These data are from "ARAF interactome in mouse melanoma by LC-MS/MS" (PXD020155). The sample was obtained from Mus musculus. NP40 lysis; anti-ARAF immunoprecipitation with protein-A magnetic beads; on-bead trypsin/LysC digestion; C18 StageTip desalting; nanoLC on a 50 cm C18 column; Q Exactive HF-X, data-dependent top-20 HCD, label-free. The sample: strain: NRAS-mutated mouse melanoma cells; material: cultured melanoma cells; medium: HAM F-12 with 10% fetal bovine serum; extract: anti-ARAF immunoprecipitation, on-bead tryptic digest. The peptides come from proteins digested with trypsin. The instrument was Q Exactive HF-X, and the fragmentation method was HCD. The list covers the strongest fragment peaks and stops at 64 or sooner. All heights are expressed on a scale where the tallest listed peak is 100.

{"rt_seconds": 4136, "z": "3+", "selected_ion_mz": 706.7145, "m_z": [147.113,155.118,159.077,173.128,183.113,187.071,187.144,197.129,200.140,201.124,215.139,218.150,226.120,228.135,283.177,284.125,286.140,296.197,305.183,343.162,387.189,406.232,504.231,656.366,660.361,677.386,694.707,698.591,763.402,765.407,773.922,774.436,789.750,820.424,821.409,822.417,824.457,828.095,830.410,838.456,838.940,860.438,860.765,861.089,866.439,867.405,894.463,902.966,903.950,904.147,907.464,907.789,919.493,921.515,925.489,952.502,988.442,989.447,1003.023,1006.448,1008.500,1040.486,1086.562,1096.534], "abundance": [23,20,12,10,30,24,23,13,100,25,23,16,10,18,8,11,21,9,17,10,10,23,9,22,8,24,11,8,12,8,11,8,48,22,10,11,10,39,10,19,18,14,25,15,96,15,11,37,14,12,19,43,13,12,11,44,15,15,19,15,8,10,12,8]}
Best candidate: LTVEEAVRMGIVGPEFKDK (99%)
Modified residues: none
Elemental formula: C94H156N24O29S
Monoisotopic mass: 2117.1191 Da
Precursor mass error: +1.2 ppm
Share of listed intensity explained: 25%
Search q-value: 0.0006
Protein: Plectin (Plec, Q9QXS1)
Residues: 4129-4147
Assigned peaks: y1 (147.113), y6 (763.402), y7 (820.424), y8 (919.493), y14++ (773.922), y15++ (838.456), y16++ (902.966), y17++ (952.502), y18++ (1003.023), b2 (215.139), b10 (1086.562), y14-NH3++ (765.407), y16-NH3++ (894.463), b2-H2O (197.129), b3-H2O (296.197), a2 (187.144), int. GPE (284.125)